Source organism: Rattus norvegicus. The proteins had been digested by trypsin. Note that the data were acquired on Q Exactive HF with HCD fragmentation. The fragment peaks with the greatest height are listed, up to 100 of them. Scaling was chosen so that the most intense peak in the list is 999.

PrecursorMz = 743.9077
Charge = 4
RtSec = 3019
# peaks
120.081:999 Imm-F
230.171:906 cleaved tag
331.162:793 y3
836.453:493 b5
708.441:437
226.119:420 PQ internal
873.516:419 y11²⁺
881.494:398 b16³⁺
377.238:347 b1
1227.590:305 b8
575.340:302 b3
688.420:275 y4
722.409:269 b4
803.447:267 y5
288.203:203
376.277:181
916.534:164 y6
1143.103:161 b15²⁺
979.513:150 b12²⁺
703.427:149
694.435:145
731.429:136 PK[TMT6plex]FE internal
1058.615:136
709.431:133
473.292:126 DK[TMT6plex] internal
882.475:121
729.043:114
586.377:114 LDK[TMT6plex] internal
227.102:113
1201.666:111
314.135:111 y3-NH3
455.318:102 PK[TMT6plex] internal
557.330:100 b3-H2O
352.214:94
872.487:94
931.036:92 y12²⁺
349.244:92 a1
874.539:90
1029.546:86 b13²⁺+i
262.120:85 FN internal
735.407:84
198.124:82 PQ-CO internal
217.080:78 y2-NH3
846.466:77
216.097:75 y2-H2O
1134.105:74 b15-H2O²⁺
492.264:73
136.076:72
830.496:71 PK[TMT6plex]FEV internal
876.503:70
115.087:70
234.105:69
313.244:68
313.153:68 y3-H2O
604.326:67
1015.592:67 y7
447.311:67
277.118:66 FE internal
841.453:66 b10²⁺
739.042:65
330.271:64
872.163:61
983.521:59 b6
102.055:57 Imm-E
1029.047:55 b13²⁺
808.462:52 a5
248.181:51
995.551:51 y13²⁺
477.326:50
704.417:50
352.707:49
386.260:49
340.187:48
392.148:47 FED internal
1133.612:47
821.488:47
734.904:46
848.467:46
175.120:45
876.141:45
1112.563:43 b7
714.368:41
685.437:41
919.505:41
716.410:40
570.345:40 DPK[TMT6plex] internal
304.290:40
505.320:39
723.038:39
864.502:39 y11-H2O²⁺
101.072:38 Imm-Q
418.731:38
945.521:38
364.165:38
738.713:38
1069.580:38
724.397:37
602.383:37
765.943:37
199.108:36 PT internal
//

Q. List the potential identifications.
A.
1. [TMT6plex]-FPTFNFEDPK[TMT6plex]FEVLDK[TMT6plex]PQS | 99%

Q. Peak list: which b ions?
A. b1, b3, b4, b5, b6, b7, b8, b10, b12, b13, b15 and b16.

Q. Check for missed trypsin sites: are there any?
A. The missed-cleavage count is 1, with no cut after K10.

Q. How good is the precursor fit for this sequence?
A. Compared with the calculated m/z (743.9058), the error amounts to +2.6 ppm.